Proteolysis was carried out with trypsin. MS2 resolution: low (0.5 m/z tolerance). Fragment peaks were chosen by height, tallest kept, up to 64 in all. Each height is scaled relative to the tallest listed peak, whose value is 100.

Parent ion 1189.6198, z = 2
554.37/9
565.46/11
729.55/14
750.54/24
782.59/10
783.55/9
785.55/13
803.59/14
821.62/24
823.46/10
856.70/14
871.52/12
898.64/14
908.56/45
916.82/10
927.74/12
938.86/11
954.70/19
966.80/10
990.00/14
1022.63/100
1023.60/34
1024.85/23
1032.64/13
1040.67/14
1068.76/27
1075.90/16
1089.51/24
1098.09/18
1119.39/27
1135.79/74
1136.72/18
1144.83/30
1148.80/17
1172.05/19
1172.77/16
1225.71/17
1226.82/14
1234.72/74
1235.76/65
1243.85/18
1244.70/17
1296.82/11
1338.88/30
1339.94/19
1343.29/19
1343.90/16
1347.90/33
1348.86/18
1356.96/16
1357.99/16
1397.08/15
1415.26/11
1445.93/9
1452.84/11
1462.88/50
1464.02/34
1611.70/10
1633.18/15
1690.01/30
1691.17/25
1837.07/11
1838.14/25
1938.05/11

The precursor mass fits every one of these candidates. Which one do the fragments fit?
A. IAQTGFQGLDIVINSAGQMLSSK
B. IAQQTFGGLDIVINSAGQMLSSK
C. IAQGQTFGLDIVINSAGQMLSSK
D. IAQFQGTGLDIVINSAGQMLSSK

Pick B, IAQQTFGGLDIVINSAGQMLSSK. For the b and y ions, the match counts are 16 for A, 18 for B, 15 for C and 15 for D.

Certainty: near certain
Peak annotations: 565.46 y5 | 750.54 y7 | 821.62 y8 | 908.56 y9 | 1022.63 y10 | 1135.79 y11 | 1234.72 y12 | 1347.90 y13 | 1462.88 y14 | 1690.01 y17 | 1837.07 y18 | 1938.05 y19 | 1144.83 b11 | 1243.85 b12 | 1356.96 b13 | 729.55 b7-NH3 | 785.55 b8-H2O | 898.64 b9-H2O | 1225.71 b12-H2O | 1338.88 b13-H2O | 1452.84 b14-H2O | 803.59 b8 or y8-H2O | 1023.60 y10 M+1 | 1136.72 y11 M+1 | 1235.76 y12 M+1 | 1244.70 b12 M+1 | 1339.94 b13-H2O M+1 | 1348.86 y13 M+1 | 1357.99 b13 M+1 | 1464.02 y14 M+1 | 1691.17 y17 M+1